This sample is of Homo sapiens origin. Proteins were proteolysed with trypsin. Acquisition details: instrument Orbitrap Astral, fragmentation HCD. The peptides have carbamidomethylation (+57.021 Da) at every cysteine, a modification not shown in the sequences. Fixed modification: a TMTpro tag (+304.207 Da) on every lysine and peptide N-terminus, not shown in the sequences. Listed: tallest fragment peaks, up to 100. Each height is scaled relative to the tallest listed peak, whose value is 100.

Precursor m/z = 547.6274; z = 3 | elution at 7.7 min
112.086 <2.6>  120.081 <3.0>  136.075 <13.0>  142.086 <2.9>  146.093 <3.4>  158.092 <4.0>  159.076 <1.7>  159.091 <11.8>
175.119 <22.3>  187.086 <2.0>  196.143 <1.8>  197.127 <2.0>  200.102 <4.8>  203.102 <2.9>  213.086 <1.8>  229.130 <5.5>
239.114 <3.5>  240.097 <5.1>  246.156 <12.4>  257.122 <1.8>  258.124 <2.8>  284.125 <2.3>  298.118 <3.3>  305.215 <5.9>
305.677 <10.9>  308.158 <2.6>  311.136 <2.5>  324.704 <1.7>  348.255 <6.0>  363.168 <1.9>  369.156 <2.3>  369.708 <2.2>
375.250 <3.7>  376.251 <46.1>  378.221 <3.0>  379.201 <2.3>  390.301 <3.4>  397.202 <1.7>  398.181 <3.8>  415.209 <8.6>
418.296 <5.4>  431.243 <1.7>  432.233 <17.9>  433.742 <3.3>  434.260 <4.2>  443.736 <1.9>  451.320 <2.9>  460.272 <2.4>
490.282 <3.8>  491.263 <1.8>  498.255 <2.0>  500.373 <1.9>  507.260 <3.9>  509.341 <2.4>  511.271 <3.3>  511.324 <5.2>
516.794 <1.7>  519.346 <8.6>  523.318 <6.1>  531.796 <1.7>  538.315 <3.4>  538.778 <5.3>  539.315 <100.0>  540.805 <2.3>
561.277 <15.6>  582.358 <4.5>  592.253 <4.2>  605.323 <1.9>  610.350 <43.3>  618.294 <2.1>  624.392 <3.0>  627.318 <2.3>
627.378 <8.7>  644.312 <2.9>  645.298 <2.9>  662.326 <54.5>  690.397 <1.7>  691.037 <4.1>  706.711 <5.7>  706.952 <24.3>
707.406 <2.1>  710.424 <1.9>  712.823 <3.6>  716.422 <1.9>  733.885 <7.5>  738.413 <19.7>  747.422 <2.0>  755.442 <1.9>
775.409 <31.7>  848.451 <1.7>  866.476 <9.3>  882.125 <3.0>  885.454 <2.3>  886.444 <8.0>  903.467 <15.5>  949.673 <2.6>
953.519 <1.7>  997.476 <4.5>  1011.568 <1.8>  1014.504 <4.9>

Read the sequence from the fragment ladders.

The precursor m/z of 547.6274 at charge 3+ translates to a neutral mass of 1639.860 Da.

The y ions, taken from the C-terminus, build up from water plus a proton (19.018):
y1 175.119: +156.101 = R
y2 246.156: +71.037 = A
y3 432.233: +186.077 = W
y4 561.277: +129.044 = E
y5 662.326: +101.049 = T
y6 775.409: +113.083 = L/I
y7 903.467: +128.058 = Q
The whole peptide (MH+) lies 737.40 above the last y ion, matching an unresolved gap

b series from the N-terminal end, starting value H+ (1.007):
b1 376.251: +375.244 = A with the terminal +304.21
b2 539.315: +163.064 = Y
b3 610.350: +71.035 = A
b4 738.413: +128.063 = Q
b5 866.476: +128.063 = Q

AYAQQLTEWAR matches; calculated mass 1639.864 Da. The masses do not tell L from I, so that choice is not read from the ladders.

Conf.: 99%
Labelled peaks: 112.086: immonium R-NH3, 136.075: immonium Y, 158.092: y1-NH3+, 159.091: immonium W, 175.119: y1+, 200.102: int(AQ), 229.130: y2-NH3+, 246.156: y2+, 257.122: int(QQ), 258.124: int(WA), 305.215: cleaved tag, 348.255: a1+, 363.168: int(YAQ), 376.251: b1+, 379.201: y6-H2O++, 415.209: y3-NH3+, 432.233: y3+, 507.260: y8-H2O++, 511.324: a2+, 539.315: b2+, 561.277: y4+, 582.358: a3+, 610.350: b3+, 644.312: y5-H2O+, 645.298: y5-NH3+, 662.326: y5+, 738.413: b4+, 775.409: y6+, 848.451: b5-H2O+, 866.476: b5+, 885.454: y7-H2O+, 886.444: y7-NH3+, 903.467: y7+, 1014.504: y8-NH3+